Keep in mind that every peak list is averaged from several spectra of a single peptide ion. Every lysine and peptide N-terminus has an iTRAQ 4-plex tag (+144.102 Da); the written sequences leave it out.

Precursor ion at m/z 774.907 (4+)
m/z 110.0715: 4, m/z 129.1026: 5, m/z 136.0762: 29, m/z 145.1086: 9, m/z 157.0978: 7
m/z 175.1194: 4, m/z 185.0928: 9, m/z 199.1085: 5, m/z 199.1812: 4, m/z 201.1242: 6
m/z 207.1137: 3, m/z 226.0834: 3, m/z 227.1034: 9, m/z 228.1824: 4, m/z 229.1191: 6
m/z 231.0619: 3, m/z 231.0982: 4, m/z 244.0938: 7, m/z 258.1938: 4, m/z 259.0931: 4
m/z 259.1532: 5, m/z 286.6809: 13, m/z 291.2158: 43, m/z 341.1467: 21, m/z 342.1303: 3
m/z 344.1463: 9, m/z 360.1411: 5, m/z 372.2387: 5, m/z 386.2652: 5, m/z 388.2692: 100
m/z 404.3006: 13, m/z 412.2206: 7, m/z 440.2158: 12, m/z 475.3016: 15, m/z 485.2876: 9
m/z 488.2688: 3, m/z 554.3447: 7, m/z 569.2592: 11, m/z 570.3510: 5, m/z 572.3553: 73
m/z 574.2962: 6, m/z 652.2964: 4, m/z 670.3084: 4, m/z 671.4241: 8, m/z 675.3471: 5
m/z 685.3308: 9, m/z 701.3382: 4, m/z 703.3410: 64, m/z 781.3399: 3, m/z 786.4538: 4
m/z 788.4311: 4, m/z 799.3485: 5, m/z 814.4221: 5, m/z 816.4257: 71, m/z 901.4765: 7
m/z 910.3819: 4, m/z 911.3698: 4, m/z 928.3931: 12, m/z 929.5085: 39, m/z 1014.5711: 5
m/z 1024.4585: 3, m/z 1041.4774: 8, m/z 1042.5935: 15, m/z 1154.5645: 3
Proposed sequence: NIDSEIILPENVETEEIIDDVPSPK
Reliability: 0.99
Molecular formula: C130[13C]6H222N30[15N]2O49; Intensity explained: 80%
Fragment matches: 388.27 is y2; 572.36 is y4; 816.43 is b6; 703.34 is b5; 291.22 is y1; 929.51 is b7; 341.15 is int. PEN; 475.30 is y3; 1042.59 is b8; 286.68 is y4²⁺; 440.22 is int. PENV; 569.26 is int. PENVE; 344.15 is int. IDD; 227.10 is int. PE; 145.11 is whole tag; 685.33 is b5-H2O; 185.09 is int. PS; 671.42 is y5; 157.10 is int. PS-CO; 244.09 is int. EN; 901.48 is y7; 554.34 is y4-H2O; 229.12 is int. ID; 201.12 is int. ID-CO; 574.30 is b4; 372.24 is b2; 259.15 is b1; 360.14 is int. ETE; 199.11 is int. PE-CO; 675.35 is a5; 1014.57 is y8; 788.43 is a6; 259.09 is int. EE; 670.31 is int. PENVET; 786.45 is y6; 231.10 is int. ET; 342.13 is int. ETE-H2O; 231.06 is int. DD; 226.08 is int. EN-H2O

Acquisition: Source species: Plasmodium falciparum. How were the ions fragmented? By HCD.